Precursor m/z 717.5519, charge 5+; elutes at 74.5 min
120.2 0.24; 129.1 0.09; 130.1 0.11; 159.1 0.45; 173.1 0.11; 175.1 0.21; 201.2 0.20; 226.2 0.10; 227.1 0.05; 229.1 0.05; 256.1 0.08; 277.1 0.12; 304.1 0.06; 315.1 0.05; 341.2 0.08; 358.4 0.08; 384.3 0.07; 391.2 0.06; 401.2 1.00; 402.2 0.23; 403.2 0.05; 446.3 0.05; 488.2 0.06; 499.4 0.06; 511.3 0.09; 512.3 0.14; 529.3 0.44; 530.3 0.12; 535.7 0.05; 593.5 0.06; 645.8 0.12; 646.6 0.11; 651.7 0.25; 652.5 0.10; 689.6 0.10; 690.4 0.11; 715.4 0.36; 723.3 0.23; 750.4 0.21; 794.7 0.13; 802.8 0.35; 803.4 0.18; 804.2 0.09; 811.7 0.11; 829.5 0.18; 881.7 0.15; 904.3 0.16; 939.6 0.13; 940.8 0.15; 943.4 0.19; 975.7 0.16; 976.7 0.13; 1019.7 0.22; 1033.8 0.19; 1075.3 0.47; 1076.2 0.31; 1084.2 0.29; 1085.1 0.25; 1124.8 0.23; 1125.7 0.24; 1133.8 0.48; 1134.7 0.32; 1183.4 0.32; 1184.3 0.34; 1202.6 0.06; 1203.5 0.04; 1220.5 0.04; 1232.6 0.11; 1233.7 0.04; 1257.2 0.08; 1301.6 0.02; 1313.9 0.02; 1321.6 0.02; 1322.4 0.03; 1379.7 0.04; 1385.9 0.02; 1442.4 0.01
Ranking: {"GSNGAFYKGFIKDVHEDSLTVVFENNWQPER": "99%"}
Calculated monoisotopic mass: 3582.7168 Da
Mass error: +1.8 ppm
Cleavages seen: 14 of 30
Source protein: RNA-binding protein FXR1 (Fxr1, Q61584)
Neutral mass: 3582.723 Da
Identified fragments: y1 (175.1) | y2 (304.1) | y3 (401.2) | y3++ (201.2) | y4 (529.3) | y5 (715.4) | y5++ (358.4) | y6 (829.5) | y7 (943.4) | b3++ (130.1) | b15++ (811.7) | b18+++ (651.7) | b19++ (1033.8) | b19+++ (689.6) | b20++ (1084.2) | b20+++ (723.3) | b21++ (1133.8) | b22++ (1183.4) | y3-NH3 (384.3) | y4-H2O (511.3) | y4-NH3 (512.3) | y9-NH3 (1202.6) | immonium F (120.2) | immonium W (159.1) | y3 isotope (402.2) | y4 isotope (530.3) | y9-NH3 isotope (1203.5)

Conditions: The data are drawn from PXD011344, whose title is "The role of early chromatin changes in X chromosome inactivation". This sample is of Mus musculus origin. The sample: strain: TX1072 female embryonic stem cell line or derived clone; material: embryonic stem cell nuclear extract; extract: anti-FLAG immunoprecipitation, on-bead digest. Proteolytic enzyme: trypsin. Fragmentation was carried out by HCD, with Orbitrap Fusion as the instrument. Low-resolution MS/MS; allow 0.5 m/z on fragment masses.